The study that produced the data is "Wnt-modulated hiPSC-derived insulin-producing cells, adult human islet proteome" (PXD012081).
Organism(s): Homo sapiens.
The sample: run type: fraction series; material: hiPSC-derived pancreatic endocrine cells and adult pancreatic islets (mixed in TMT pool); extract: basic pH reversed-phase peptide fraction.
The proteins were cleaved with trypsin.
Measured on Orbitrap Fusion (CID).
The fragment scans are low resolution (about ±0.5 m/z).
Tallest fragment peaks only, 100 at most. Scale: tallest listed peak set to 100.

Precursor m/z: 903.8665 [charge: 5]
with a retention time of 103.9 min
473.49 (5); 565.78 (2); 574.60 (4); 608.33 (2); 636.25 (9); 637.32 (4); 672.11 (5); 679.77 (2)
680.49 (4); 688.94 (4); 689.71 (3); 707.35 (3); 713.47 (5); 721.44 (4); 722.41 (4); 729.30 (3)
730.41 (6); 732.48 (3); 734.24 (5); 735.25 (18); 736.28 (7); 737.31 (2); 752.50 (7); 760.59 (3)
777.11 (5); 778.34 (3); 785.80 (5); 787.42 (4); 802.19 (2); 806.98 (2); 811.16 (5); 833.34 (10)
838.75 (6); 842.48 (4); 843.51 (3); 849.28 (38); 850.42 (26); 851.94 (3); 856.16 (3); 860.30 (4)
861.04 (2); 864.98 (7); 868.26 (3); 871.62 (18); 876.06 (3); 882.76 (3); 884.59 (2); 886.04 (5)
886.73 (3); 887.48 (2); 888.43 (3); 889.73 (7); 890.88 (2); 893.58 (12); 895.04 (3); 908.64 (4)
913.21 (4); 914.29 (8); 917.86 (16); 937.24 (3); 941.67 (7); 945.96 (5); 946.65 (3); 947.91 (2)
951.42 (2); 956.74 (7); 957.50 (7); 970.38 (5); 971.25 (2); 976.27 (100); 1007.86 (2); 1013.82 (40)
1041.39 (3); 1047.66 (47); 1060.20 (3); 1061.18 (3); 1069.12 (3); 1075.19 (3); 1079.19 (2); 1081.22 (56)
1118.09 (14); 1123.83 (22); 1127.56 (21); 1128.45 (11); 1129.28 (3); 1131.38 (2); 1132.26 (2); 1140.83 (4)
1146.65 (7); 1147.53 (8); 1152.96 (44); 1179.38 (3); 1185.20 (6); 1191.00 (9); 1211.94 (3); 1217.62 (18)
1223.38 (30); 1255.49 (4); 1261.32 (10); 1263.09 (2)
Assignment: [TMT6plex]-DQYVNPNSQTTLGQEK[TMT6plex]PSEQEMSEIK[TMT6plex]HPETINR, probability 99%
Monoisotopic mass: 4514.2956 Da; Precursor error: +0.1 ppm; Share of listed intensity explained: 35%; Bond coverage: 10 of 32; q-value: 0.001; Protein: Brefeldin A-inhibited guanine nucleotide-exchange protein 1 (ARFGEF1, Q9Y6D6); Position in protein: 629-661; Species: Homo sapiens; Stretches of unproven order: D1-Y3, P6-N7, L12-Q14, E15-K16, P17-H27, P28-R33
Peak annotations: y6 = 729.30 | y17(2+) = 1127.56 | y19(3+) = 914.29 | y22(3+) = 1013.82 | y24(3+) = 1081.22 | y25(3+) = 1123.83 | y26(3+) = 1152.96 | b3 = 636.25 | b4 = 735.25 | b5 = 849.28 | b8 = 1147.53 | b3 M+1 = 637.32 | b4 M+1 = 736.28 | b5 M+1 = 850.42